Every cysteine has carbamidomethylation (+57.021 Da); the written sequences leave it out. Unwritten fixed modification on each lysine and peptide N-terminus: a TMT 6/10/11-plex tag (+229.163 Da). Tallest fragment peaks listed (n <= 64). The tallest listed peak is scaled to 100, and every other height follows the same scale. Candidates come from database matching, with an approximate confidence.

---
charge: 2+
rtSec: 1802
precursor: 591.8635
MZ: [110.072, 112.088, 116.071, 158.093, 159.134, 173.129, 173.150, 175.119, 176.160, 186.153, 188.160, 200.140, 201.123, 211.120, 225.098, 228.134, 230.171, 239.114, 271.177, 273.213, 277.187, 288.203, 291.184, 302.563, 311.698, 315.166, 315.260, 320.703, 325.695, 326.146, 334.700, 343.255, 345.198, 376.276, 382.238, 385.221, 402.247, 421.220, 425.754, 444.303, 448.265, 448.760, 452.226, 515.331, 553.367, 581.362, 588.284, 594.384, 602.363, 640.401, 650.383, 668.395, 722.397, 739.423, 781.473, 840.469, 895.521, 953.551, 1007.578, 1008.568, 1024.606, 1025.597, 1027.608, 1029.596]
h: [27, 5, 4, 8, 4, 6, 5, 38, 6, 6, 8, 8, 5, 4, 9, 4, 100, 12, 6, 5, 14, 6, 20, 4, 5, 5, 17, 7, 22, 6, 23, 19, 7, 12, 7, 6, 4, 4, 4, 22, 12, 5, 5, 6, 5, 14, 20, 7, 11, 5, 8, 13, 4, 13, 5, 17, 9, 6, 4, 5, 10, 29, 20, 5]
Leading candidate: LTHSLNIR - near certain, 99%
Modifications: only the fixed ones | Matched intensity: 68% | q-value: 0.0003 | Source protein: Titin (Ttn, A2ASS6) | Protein positions: 3027-3034 | Taxon: Mus musculus
Fragment annotation: y1+ = 175.119 | y2+ = 288.203 | y3+ = 402.247 | y4+ = 515.331 | y5+ = 602.363 | y6+ = 739.423 | y7+ = 840.469 | b1+ = 343.255 | b2+ = 444.303 | b3+ = 581.362 | b4+ = 668.395 | b4++ = 334.700 | b5+ = 781.473 | b6+ = 895.521 | b6++ = 448.265 | y1-NH3+ = 158.093 | y2-NH3+ = 271.177 | y3-NH3+ = 385.221 | y6-NH3+ = 722.397 | b4-H2O+ = 650.383 | b4-H2O++ = 325.695 | b5-H2O++ = 382.238 | a1+ = 315.260 | a3+ = 553.367 | a4+ = 640.401 | int(SL-CO) = 173.129 | int(LN-CO) = 200.140 | int(SL) = 201.123 | int(TH-CO) = 211.120 | int(HS) = 225.098 | int(LN) = 228.134 | int(TH) = 239.114 | int(SLN) = 315.166 | int(THS) = 326.146 | int(HSLN) = 452.226 | imm. H = 110.072 | imm. R-NH3 = 112.088 | cleaved tag = 230.171

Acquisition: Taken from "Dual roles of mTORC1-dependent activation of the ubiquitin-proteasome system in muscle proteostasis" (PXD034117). Species of origin: Mus musculus. Experimental condition: material: skeletal muscle. Digested with trypsin. The instrument was Q Exactive HF.